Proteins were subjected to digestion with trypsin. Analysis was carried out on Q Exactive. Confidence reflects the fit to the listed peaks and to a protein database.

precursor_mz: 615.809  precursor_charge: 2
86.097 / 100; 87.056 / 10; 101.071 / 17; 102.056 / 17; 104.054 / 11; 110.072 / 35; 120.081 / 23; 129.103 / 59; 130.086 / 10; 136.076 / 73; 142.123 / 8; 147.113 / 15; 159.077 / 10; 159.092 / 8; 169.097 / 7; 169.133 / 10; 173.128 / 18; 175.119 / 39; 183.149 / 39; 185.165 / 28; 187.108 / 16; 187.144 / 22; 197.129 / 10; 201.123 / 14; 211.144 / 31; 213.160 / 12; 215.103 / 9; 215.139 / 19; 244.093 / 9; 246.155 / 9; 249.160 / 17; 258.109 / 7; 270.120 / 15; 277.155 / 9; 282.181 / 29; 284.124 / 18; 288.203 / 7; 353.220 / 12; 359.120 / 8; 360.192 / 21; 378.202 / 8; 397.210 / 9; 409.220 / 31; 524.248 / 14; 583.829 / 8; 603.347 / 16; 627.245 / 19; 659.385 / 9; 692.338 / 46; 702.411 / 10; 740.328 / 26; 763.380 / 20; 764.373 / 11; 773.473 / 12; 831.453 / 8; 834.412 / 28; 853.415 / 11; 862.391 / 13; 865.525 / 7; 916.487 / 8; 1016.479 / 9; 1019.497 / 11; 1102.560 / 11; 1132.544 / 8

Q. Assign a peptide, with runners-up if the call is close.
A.
1. DAPLAAPAN(+0.98)SFR 99%

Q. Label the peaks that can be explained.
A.
| m/z | ion |
|---|---|
| 86.10 | imm L/I |
| 692.34 | y6 |
| 175.12 | y1 |
| 409.22 | y3 |
| 282.18 | APL internal |
| 834.41 | y8 |
| 120.08 | imm F |
| 763.38 | y7 |
| 284.12 | b3 |
| 524.25 | y4 |
| 353.22 | APLA internal |
| 159.08 | a2 |
| 397.21 | b4 |